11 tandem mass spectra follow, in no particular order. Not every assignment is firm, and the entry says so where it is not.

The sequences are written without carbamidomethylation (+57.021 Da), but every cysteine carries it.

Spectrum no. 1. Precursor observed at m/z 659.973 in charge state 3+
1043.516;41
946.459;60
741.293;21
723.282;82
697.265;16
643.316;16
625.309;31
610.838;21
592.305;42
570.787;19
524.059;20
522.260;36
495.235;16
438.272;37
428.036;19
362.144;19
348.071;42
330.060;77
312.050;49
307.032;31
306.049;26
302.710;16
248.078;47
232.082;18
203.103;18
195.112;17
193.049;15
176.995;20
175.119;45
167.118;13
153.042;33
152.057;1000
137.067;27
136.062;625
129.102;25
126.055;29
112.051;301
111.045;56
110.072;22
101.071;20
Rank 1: RTSTNT[Phospho]PPPPAADTGASTR (0.35) or RTS[Phospho]TNTPPPPAADTGASTR (0.25) or RTST[Phospho]NTPPPPAADTGASTR (0.15) or RT[Phospho]STNTPPPPAADTGASTR (0.15)
These differ only in where the modification sits.
Annotated peaks, assuming the first: 723.282 b6-H2O, 946.459 y10, 175.119 y1, 592.305 y6, 1043.516 y11, 522.260 y11++, 741.293 b6, 362.144 b6-H2O++, 570.787 y12++, 643.316 b6-H3PO4

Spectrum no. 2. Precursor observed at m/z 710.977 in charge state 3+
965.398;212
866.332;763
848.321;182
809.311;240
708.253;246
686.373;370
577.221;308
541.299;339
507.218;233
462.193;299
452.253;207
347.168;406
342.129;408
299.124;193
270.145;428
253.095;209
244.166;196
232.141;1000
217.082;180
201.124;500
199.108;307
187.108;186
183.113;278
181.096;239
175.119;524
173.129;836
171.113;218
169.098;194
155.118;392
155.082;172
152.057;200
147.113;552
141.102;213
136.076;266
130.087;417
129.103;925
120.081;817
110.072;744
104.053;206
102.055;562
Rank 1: SIS[Phospho]SLAPTISEVGTMDDDGR (0.35) or SISSLAPTIS[Phospho]EVGTMDDDGR (0.30) or SISS[Phospho]LAPTISEVGTMDDDGR (0.15) or SISSLAPT[Phospho]ISEVGTMDDDGR (0.15)
These differ only in where the modification sits.
Annotated peaks, assuming the first: 232.141 y2, 173.129 a2, 866.332 y8, 102.055 imm E, 175.119 y1, 201.124 b2, 270.145 b3-H3PO4, 347.168 y3, 541.299 b6-H3PO4, 577.221 y5, 199.108 int(PT), 462.193 y4, 183.113 b2-H2O, 809.311 y7, 181.096 int(PT-H2O), 171.113 int(PT-CO), 141.102 int(AP-CO), 965.398 y9, 104.053 imm M, 169.098 int(AP), 848.321 y8-H2O, 217.082 int(SE)

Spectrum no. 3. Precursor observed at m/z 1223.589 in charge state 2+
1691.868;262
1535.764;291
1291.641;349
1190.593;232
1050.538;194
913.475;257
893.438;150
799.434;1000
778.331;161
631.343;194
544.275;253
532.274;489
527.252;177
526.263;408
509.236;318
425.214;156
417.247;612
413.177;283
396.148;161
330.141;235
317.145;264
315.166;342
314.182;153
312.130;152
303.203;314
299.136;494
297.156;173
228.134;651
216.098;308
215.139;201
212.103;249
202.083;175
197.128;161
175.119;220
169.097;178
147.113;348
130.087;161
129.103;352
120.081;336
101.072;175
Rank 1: LNSQTIGVMITAS[Phospho]HNPAVDNGVK (0.90) or LNSQTIGVMIT[Phospho]ASHNPAVDNGVK (0.10)
These differ only in where the modification sits.
Theoretical neutral mass: 2445.1723 Da; Order taken from the database: L1-N2, Q4-T5, I6-S13, P16-A17, G21-V22
Annotated peaks, assuming the first: 799.434 y8, 228.134 b2, 417.247 y4, 299.136 int(SQT-H2O), 532.274 y5, 526.263 b5-H2O, 129.103 y1-H2O, 1291.641 y13-H3PO4, 147.113 y1, 315.166 b3, 303.203 y3, 216.098 int(SQ), 1535.764 y15-H3PO4, 317.145 int(SQT), 1691.868 y17-H3PO4, 913.475 y9, 544.275 b5, 212.103 int(NP), 330.141 int(NSQ), 1190.593 y12-H3PO4, 215.139 int(TI), 631.343 y6, 1050.538 y10, 169.097 int(PA), 527.252 b5-NH3, 101.072 imm Q, 202.083 int(NS), 297.156 b3-H2O, 130.087 y1-NH3, 197.128 int(TI-H2O), 425.214 b4-H2O, 312.130 int(NSQ-H2O)

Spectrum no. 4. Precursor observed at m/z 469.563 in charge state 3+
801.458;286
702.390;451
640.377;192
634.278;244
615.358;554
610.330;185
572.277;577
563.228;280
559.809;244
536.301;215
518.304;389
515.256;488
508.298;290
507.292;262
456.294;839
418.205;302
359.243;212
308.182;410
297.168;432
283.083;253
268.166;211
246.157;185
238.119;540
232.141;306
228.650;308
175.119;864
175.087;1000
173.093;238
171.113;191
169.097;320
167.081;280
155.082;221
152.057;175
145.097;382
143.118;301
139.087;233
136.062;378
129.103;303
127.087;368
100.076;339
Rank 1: ATSRPSS[Phospho]PSPLAR (0.75) or ATSRPS[Phospho]SPSPLAR (0.15) or ATS[Phospho]RPSSPSPLAR (0.05)
These differ only in where the modification sits.
Annotated peaks, assuming the first: 175.119 y1, 456.294 y4, 145.097 a2, 228.650 y4++, 173.093 b2, 155.082 b2-H2O, 359.243 y3, 640.377 y6, 246.157 y2

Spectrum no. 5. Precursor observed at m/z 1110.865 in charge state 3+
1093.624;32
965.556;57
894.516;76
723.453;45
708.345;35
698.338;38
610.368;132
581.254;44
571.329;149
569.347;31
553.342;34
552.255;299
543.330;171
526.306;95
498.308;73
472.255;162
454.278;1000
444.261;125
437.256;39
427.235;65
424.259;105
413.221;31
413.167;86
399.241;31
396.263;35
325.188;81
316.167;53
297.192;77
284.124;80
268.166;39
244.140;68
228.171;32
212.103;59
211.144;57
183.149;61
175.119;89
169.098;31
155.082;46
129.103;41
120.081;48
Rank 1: FGGPLVPGEESVVNGAGGQEGSNGAAGNLGVPIS[Phospho]R (0.90)
Theoretical neutral mass: 3329.5678 Da; Order taken from the database: F1-L5, P7-L29, G30-V31, P32-S34
Annotated peaks: 454.278 y4-H3PO4, 552.255 y4, 543.330 a6, 472.255 b5, 571.329 b6, 610.368 y6-H3PO4, 444.261 a5, 175.119 y1, 413.167 int(PGEE), 325.188 int(GGPL), 284.124 int(PGE), 894.516 y9-H3PO4, 244.140 y2-H3PO4, 183.149 int(PL-CO), 212.103 int(GGP), 211.144 int(PL), 965.556 y10-H3PO4, 120.081 imm F, 155.082 int(GP), 723.453 y7-H3PO4, 268.166 int(GPL), 708.345 y6, 553.342 y5-H3PO4

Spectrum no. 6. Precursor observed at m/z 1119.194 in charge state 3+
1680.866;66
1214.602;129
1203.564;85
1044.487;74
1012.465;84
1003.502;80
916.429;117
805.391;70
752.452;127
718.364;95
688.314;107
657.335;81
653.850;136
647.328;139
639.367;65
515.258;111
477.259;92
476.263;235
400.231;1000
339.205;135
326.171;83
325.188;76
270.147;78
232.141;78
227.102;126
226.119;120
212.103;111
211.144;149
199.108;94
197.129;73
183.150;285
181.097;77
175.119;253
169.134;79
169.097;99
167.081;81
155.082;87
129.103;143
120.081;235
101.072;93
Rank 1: GPVAGHMSQFTS[Phospho]PNLAPIQQGLQCQLDPQR (0.75) or GPVAGHMSQFT[Phospho]SPNLAPIQQGLQCQLDPQR (0.10)
These differ only in where the modification sits.
Annotated peaks, assuming the first: 400.231 y3, 183.150 int(PI-CO), 175.119 y1, 120.081 imm F, 211.144 int(PI), 339.205 int(PIQ), 1214.602 y10, 226.119 int(PQ), 916.429 y7, 212.103 int(PN), 515.258 y4, 169.097 int(AP), 101.072 imm Q, 155.082 b2, 1012.465 b10, 326.171 int(LDP), 169.134 int(PV-CO), 325.188 b4, 1044.487 y8, 197.129 int(PV), 1680.866 y14

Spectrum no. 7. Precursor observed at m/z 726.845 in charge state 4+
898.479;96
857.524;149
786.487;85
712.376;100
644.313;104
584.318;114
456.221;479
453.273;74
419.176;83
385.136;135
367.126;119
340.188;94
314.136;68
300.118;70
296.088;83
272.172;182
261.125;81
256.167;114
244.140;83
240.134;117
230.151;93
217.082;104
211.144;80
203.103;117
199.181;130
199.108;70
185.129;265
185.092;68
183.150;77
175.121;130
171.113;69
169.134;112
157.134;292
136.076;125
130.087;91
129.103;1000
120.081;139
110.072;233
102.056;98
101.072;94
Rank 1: TTDTKPTDVDTPHSELAVSVQKPDS[Phospho]R (0.90)
Theoretical neutral mass: 2903.3550 Da; Order taken from the database: D3-T4, K5-P6, T7-S25
Annotated peaks: 456.221 y4-H3PO4, 110.072 imm H, 175.121 y1, 203.103 b2, 584.318 y5-H3PO4, 644.313 b6, 712.376 y6-H3PO4, 102.056 imm E, 898.479 y8-H3PO4, 101.072 imm Q, 244.140 y2-H3PO4, 419.176 b4, 300.118 b3-H2O, 185.092 b2-H2O, 314.136 int(PTD)

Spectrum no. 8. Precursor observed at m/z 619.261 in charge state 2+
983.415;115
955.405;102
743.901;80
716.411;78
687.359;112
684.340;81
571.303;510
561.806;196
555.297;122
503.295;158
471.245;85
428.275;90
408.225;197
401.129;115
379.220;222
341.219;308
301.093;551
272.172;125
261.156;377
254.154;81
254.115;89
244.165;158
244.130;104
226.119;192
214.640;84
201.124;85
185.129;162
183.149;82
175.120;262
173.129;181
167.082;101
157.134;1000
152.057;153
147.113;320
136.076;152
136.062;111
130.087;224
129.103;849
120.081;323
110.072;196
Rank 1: AIS[Phospho]SDEFFNK (0.70) or AISS[Phospho]DEFFNK (0.30)
These differ only in where the modification sits.
Annotated peaks, assuming the first: 157.134 a2, 129.103 y1-H2O, 261.156 y2, 120.081 imm F, 147.113 y1, 130.087 y1-NH3, 408.225 y3, 185.129 b2, 555.297 y4, 244.130 y2-NH3, 254.154 b3-H3PO4, 684.340 y5

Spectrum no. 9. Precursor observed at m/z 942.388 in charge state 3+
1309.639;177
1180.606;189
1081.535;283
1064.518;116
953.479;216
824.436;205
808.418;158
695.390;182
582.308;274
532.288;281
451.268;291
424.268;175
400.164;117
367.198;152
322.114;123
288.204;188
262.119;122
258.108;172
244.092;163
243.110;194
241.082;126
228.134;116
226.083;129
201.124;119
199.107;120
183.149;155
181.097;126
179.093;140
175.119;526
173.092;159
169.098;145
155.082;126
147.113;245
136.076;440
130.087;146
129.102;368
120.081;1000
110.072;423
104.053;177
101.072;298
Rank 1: S[Phospho]DQSDEENAAFNQEVQEELMYLR (0.50) or SDQS[Phospho]DEENAAFNQEVQEELMYLR (0.40)
These differ only in where the modification sits.
Annotated peaks, assuming the first: 120.081 imm F, 175.119 y1, 136.076 imm Y, 101.072 imm Q, 451.268 y3, 1081.535 y8, 582.308 y4, 953.479 y7, 824.436 y6, 243.110 int(NQ), 1180.606 y9, 288.204 y2, 695.390 y5, 104.053 imm M, 1309.639 y10, 258.108 int(QE), 244.092 int(DQ), 262.119 int(FN), 228.134 int(VQ), 1064.518 y8-NH3

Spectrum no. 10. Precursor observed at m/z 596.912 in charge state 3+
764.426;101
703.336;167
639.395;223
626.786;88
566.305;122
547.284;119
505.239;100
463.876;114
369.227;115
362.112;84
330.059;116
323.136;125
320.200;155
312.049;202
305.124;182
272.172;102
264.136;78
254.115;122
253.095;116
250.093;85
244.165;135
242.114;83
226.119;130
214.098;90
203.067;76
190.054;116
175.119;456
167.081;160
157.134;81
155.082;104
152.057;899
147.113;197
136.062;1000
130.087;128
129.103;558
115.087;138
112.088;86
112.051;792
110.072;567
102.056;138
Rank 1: SDVHDIDHS[Phospho]PTGSADR (0.90)
Theoretical neutral mass: 1787.7112 Da; Order taken from the database: S1-D2, V3-S9, P10-T11, G12-D15
Annotated peaks: 110.072 imm H, 175.119 y1, 703.336 y7, 505.239 y5, 626.786 y12-H3PO4++, 112.088 imm R-NH3, 203.067 b2

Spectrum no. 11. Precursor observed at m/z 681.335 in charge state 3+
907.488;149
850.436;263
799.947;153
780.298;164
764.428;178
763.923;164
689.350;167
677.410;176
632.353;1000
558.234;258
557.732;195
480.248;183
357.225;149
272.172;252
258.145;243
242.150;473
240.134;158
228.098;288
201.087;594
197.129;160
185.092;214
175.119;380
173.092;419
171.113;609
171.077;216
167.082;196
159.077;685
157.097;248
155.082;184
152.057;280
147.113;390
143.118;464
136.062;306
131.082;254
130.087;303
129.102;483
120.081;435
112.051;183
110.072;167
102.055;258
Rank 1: TGSTAGGRPIIT[Phospho]PTTAGFEK (0.80)
Annotated peaks: 159.077 b2, 129.102 y1-H2O, 120.081 imm F, 147.113 y1, 130.087 y1-NH3, 228.098 b3-H2O, 850.436 y8, 102.055 imm E, 131.082 a2, 258.145 y2-H2O, 480.248 y4, 764.428 y15-H3PO4++ M+1, 763.923 y15-H3PO4++

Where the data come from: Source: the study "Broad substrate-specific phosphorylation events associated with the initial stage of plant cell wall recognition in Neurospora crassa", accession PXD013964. Sampled organism(s): Neurospora crassa. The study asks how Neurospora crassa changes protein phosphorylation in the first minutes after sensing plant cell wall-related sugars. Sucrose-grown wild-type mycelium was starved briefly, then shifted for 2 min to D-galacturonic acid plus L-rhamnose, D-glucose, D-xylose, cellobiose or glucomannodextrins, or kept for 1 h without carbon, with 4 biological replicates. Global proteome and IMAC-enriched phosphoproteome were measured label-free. Proteolytic enzyme: trypsin. Instrument = Q Exactive.